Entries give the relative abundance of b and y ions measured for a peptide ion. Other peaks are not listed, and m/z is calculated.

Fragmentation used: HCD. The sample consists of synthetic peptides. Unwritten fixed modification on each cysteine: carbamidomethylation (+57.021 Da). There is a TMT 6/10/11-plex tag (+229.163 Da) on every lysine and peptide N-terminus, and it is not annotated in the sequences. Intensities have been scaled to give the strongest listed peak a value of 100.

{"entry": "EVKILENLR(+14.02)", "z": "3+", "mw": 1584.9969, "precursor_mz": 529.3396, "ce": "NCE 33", "peakList": [[189.13, 62, "y1"], [302.22, 4, "y2"], [359.21, 18, "b1"], [408.27, 21, "b3^2"], [416.26, 19, "y3"], [458.28, 6, "b2"], [464.82, 25, "b4^2"], [521.36, 30, "b5^2"], [545.30, 9, "y4"], [564.87, 14, "y7^2"], [585.88, 49, "b6^2"], [614.40, 29, "y8^2"], [642.90, 100, "b7^2"], [658.39, 12, "y5"], [699.44, 43, "b8^2"], [771.47, 6, "y6"]]}

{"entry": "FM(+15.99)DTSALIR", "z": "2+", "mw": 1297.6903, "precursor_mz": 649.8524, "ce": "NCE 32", "peakList": [[175.12, 100, "y1"], [377.24, 15, "b1"], [559.36, 7, "y5"], [639.30, 15, "b3"], [660.40, 59, "y6"], [775.43, 7, "y7"], [827.38, 4, "b5"], [898.42, 19, "b6"], [1011.50, 19, "b7"], [1124.59, 15, "b8"]]}

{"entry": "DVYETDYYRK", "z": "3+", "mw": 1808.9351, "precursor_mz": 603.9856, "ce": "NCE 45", "peakList": [[266.69, 2, "y2^2"], [345.20, 100, "b1"], [348.22, 3, "y3^2"], [376.28, 61, "y1"], [429.76, 37, "y4^2"], [444.27, 74, "b2"], [532.38, 2, "y2"], [537.79, 6, "y6^2"], [602.31, 2, "y7^2"], [607.33, 59, "b3"], [683.85, 5, "y8^2"], [695.44, 3, "y3"], [733.38, 6, "y9^2"], [736.37, 35, "b4"], [837.42, 8, "b5"], [858.50, 9, "y4"], [952.45, 52, "b6"], [973.53, 2, "y5"], [1074.58, 4, "y6"], [1115.51, 4, "b7"], [1203.62, 6, "y7"], [1366.68, 3, "y8"]]}

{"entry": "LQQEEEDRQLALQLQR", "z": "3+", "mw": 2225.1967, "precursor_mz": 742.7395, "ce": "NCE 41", "peakList": [[175.12, 79, "y1"], [303.18, 9, "y2"], [343.25, 37, "b1"], [416.26, 10, "y3"], [471.31, 47, "b2"], [544.32, 28, "y4"], [563.35, 55, "y9^2"], [599.37, 22, "b3"], [620.86, 24, "y10^2"], [629.32, 23, "b8^2"], [657.40, 30, "y5"], [685.38, 23, "y11^2"], [693.35, 23, "b9^2"], [728.41, 100, "b4"], [749.90, 64, "y12^2"], [785.41, 67, "b11^2"], [841.53, 33, "y7"], [841.95, 32, "b12^2"], [857.46, 30, "b5"], [905.98, 41, "b13^2"], [942.48, 32, "y15^2"], [962.52, 9, "b14^2"], [969.58, 51, "y8"], [986.50, 25, "b6"], [1026.55, 28, "b15^2"], [1101.53, 25, "b7"]]}

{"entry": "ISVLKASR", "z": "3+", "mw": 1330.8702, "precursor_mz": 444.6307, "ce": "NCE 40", "peakList": [[175.12, 85, "y1"], [262.15, 9, "y2"], [333.19, 10, "y3"], [343.25, 100, "b1"], [345.73, 2, "y4^2"], [402.27, 7, "y5^2"], [430.29, 44, "b2"], [451.80, 9, "y6^2"], [495.32, 49, "y7^2"], [500.35, 73, "b5^2"], [529.35, 45, "b3"], [535.87, 25, "b6^2"], [579.39, 33, "b7^2"], [642.44, 13, "b4"], [690.45, 4, "y4"], [803.53, 6, "y5"], [902.60, 4, "y6"], [989.63, 12, "y7"]]}

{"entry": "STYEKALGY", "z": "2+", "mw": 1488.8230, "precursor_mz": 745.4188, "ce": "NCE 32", "peakList": [[182.08, 2, "y1"], [239.10, 1, "y2"], [317.20, 20, "b1"], [418.25, 13, "b2"], [534.31, 44, "b5^2"], [569.83, 95, "b6^2"], [581.31, 12, "b3"], [626.37, 100, "b7^2"], [654.88, 53, "b8^2"], [710.36, 36, "b4"], [780.48, 30, "y5"], [909.52, 23, "y6"], [1067.61, 6, "b5"], [1072.59, 15, "y7"], [1138.65, 3, "b6"], [1173.64, 21, "y8"]]}

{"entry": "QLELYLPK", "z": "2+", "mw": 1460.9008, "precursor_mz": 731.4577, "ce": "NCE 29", "peakList": [[358.23, 29, "b1"], [376.28, 6, "y1"], [471.31, 18, "b2"], [473.33, 100, "y2"], [586.41, 24, "y3"], [600.36, 34, "b3"], [713.44, 30, "b4"], [749.48, 28, "y4"], [862.56, 21, "y5"], [876.50, 37, "b5"], [989.59, 57, "b6"], [991.60, 16, "y6"], [1104.69, 21, "y7"]]}

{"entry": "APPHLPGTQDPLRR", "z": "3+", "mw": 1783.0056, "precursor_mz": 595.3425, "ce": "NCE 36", "peakList": [[175.12, 56, "y1"], [271.18, 100, "y4^2"], [301.21, 57, "b1"], [316.69, 81, "b4^2"], [331.22, 2, "y2"], [373.23, 10, "b5^2"], [398.26, 42, "b2"], [444.30, 1, "y3"], [450.27, 2, "b7^2"], [471.76, 2, "y8^2"], [495.31, 13, "b3"], [520.29, 57, "y9^2"], [541.36, 51, "y4"], [576.83, 9, "y10^2"], [622.34, 8, "b10^2"], [632.37, 47, "b4"], [645.36, 3, "y11^2"], [656.38, 3, "y5"], [693.88, 6, "y12^2"], [727.40, 2, "b12^2"], [742.41, 33, "y13^2"], [745.46, 25, "b5"], [784.44, 3, "y6"], [805.45, 8, "b13^2"], [885.49, 4, "y7"], [942.51, 4, "y8"], [1039.56, 34, "y9"], [1152.65, 2, "y10"], [1243.66, 11, "b10"]]}

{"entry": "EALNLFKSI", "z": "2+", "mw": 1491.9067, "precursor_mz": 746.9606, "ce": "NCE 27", "peakList": [[359.21, 31, "b1"], [430.25, 26, "b2"], [543.33, 29, "b3"], [576.39, 21, "y3"], [637.90, 100, "b7^2"], [657.38, 27, "b4"], [681.41, 44, "b8^2"], [723.46, 31, "y4"], [770.46, 23, "b5"], [836.54, 15, "y5"], [917.53, 25, "b6"], [950.59, 27, "y6"], [1063.67, 19, "y7"], [1134.71, 24, "y8"]]}

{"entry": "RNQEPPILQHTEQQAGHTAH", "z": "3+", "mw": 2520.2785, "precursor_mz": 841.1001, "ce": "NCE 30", "peakList": [[156.08, 100, "y1"], [227.11, 31, "y2"], [328.16, 25, "y3"], [379.21, 21, "b4^2"], [522.24, 19, "y5"], [532.81, 27, "b7^2"], [589.35, 24, "b8^2"], [593.28, 13, "y6"], [608.78, 24, "y11^2"], [653.38, 72, "b9^2"], [672.81, 10, "y12^2"], [721.91, 41, "b10^2"], [757.42, 44, "b4"], [772.43, 20, "b11^2"], [836.95, 18, "b12^2"], [882.94, 22, "y16^2"], [900.98, 15, "b13^2"], [965.01, 15, "b14^2"], [978.44, 21, "y9"], [1000.53, 20, "b15^2"], [1029.04, 26, "b16^2"], [1079.49, 48, "y10"], [1097.57, 27, "b17^2"], [1148.09, 18, "b18^2"], [1177.69, 21, "b8"], [1183.61, 45, "b19^2"], [1216.55, 23, "y11"], [1305.75, 23, "b9"]]}

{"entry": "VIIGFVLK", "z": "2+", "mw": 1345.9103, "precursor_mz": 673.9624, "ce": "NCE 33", "peakList": [[329.24, 100, "b1"], [376.28, 56, "y1"], [442.32, 88, "b2"], [489.36, 41, "y2"], [555.41, 61, "b3"], [588.43, 21, "y3"], [612.43, 22, "b4"], [735.50, 16, "y4"], [759.50, 21, "b5"], [792.52, 79, "y5"], [858.57, 23, "b6"], [905.60, 53, "y6"], [971.65, 16, "b7"], [1018.69, 53, "y7"]]}

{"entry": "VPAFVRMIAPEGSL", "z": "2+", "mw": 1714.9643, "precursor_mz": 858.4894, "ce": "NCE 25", "peakList": [[329.24, 100, "b1"], [497.33, 2, "b3"], [502.25, 14, "y5"], [572.35, 1, "b8^2"], [573.29, 5, "y6"], [607.87, 4, "b9^2"], [656.39, 1, "b10^2"], [694.37, 2, "y13^2"], [720.92, 16, "b11^2"], [743.47, 2, "b5"], [749.43, 3, "b12^2"], [792.94, 13, "b13^2"], [1143.69, 2, "b8"], [1214.73, 3, "b9"], [1219.65, 1, "y11"], [1387.74, 47, "y13"]]}

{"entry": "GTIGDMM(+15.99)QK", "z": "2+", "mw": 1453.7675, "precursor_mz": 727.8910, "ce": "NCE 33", "peakList": [[287.19, 12, "b1"], [376.28, 48, "y1"], [388.24, 26, "b2"], [501.32, 22, "b3"], [504.33, 16, "y2"], [558.34, 9, "b4"], [651.37, 10, "y3"], [673.37, 100, "b5"], [782.41, 26, "y4"], [804.41, 18, "b6"], [951.45, 6, "b7"], [954.46, 14, "y6"], [1067.54, 6, "y7"]]}

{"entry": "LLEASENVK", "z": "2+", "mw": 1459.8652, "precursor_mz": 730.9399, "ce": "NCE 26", "peakList": [[343.25, 100, "b1"], [376.28, 74, "y1"], [456.34, 73, "b2"], [475.34, 24, "y2"], [585.38, 88, "b3"], [589.39, 48, "y3"], [656.42, 48, "b4"], [718.43, 22, "y4"], [743.45, 18, "b5"], [805.46, 60, "y5"], [872.49, 35, "b6"], [876.50, 86, "y6"], [986.54, 34, "b7"], [1005.54, 74, "y7"], [1085.60, 49, "b8"], [1118.63, 90, "y8"]]}